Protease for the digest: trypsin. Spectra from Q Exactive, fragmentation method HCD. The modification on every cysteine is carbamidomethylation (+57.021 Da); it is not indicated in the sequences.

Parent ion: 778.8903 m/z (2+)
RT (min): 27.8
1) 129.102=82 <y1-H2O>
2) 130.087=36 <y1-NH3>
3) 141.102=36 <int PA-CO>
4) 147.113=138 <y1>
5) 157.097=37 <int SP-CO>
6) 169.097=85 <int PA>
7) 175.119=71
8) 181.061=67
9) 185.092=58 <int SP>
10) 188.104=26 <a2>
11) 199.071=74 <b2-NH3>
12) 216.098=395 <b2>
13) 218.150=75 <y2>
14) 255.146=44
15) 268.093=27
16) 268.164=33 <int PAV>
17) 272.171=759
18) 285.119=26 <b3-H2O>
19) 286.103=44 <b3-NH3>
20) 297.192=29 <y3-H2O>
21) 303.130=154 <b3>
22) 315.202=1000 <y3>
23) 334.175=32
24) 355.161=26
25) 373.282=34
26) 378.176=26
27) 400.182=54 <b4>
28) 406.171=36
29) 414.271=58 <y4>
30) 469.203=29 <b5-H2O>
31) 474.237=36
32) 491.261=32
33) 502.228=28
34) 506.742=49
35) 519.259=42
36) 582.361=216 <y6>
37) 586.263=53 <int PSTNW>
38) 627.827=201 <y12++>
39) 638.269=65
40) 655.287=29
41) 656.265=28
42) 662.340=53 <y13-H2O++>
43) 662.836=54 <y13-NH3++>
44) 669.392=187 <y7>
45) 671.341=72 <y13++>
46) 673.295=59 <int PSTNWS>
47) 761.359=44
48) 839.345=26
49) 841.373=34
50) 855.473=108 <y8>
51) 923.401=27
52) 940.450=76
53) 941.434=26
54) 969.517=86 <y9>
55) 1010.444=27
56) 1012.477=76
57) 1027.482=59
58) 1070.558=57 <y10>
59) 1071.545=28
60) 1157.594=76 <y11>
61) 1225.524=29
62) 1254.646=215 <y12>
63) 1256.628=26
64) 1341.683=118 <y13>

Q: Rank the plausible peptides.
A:
1) SQSPSTNWSPAVPAK (firm)

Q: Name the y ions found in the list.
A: y1, y2, y3, y4, y6, y7, y8, y9, y10, y11, y12 and y13.